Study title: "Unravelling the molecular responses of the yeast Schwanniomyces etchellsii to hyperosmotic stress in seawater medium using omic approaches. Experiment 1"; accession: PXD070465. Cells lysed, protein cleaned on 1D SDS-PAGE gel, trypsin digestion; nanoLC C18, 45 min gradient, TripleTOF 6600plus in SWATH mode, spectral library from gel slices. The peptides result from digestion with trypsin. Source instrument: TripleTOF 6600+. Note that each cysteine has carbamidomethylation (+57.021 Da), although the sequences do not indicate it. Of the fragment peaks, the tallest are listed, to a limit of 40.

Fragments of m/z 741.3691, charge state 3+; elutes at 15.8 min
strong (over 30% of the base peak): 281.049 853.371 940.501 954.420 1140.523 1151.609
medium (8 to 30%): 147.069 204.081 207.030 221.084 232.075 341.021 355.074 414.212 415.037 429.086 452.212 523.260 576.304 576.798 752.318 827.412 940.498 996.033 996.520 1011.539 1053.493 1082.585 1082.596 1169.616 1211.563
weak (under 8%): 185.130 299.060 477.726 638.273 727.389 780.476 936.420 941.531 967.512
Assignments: 452.21 is y4, 523.26 is y5 +A, 638.27 is y6 +D, 752.32 is y7 +N, 853.37 is y8 +T, 954.42 is y9 +T, 1053.49 is y10 +V, 1140.52 is y11 +S, 1211.56 is y12 +A, 967.51 is y19^2, 996.03 is y20^2 +G, 232.08 is b2 +AC, 827.41 is b8, 414.21 is b8^2, 940.50 is b9 +I, 1011.54 is b10 +A, 1082.59 is b11 +A, 1169.62 is b12 +S, 936.42 is y9-H2O, 1151.61 is b12-H2O, 576.30 is b12-H2O^2, 576.80 is b12-NH3^2, 727.39 is b15-NH3^2, 204.08 is a2, 185.13 is int IA
Peptide: ACGVSRPVIAASVTTNDASSMK, 99%
Chemical formula: C90H156N28O33S2
Share of listed intensity explained: 66%
Bond coverage: 13 of 21
Order not fixed by the main ion series: A1-C2, V4-V8, S19-K22